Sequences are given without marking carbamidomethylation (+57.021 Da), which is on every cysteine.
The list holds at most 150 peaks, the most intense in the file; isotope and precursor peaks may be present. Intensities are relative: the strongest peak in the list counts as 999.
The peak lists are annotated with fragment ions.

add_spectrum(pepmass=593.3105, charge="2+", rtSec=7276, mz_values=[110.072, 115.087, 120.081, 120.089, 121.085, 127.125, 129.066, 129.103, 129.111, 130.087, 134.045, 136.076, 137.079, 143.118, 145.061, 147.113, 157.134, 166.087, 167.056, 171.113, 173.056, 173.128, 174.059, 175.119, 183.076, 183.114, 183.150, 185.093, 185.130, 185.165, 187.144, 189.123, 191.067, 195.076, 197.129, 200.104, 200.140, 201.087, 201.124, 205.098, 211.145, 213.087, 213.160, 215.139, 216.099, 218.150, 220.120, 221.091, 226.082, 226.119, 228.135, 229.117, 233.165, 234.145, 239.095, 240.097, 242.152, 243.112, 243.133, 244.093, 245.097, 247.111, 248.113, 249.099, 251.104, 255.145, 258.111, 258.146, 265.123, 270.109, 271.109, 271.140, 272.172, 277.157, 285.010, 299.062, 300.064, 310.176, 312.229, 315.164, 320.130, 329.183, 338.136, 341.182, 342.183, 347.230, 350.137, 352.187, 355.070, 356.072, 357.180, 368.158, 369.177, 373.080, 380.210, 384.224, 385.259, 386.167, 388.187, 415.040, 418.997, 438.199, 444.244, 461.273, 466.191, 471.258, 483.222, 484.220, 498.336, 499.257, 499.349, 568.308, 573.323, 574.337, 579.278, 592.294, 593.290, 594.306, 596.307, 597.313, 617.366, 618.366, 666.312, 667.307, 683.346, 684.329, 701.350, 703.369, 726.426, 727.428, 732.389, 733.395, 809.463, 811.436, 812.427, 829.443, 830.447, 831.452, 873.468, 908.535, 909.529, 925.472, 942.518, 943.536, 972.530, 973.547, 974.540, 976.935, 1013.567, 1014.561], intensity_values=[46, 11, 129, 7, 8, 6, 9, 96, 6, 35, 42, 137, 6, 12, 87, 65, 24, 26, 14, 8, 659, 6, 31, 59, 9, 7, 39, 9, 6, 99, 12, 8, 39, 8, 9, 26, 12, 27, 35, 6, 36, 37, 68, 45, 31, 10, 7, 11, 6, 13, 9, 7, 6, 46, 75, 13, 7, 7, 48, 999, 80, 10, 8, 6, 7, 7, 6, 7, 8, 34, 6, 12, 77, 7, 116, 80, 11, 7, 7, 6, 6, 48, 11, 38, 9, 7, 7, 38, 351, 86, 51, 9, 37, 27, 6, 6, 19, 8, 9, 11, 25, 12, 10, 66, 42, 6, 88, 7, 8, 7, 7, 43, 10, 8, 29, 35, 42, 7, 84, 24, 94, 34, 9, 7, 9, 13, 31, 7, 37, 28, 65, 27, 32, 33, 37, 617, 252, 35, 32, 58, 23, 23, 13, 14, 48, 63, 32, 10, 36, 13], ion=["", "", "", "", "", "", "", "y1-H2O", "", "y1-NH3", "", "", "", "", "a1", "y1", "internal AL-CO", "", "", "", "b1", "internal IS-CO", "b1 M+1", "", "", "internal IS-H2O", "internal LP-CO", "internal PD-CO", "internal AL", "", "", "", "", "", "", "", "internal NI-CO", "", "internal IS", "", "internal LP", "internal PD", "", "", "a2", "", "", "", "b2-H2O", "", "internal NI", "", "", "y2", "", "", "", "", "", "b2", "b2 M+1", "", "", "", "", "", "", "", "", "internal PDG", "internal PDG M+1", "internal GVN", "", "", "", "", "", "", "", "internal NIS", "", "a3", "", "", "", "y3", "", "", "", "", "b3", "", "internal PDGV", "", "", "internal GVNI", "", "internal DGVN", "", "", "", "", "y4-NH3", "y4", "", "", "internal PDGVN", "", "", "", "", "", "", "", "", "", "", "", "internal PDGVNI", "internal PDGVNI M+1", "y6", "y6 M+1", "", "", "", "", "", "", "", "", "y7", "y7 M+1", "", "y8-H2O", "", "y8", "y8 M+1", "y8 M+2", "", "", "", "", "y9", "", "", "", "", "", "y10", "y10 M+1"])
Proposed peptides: {"(+43.01)-EALPDGVNISK": "very high"}
Mods: carbamylation on the N-terminus; Calculated mass: 1184.6037 Da; Share of listed intensity explained: 59%; Cleavages seen: 9 of 10; Protein match: DNA polymerase epsilon subunit 3 (POLE3, Q9NRF9); Location: 21-31; Order taken from the database: G6-V7

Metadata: Source species: Homo sapiens. Recorded for this sample: strain: HEK293T; material: cells; method: Q Exactive, data-dependent MS/MS. Proteolysis: trypsin. Precursors were fragmented using HCD.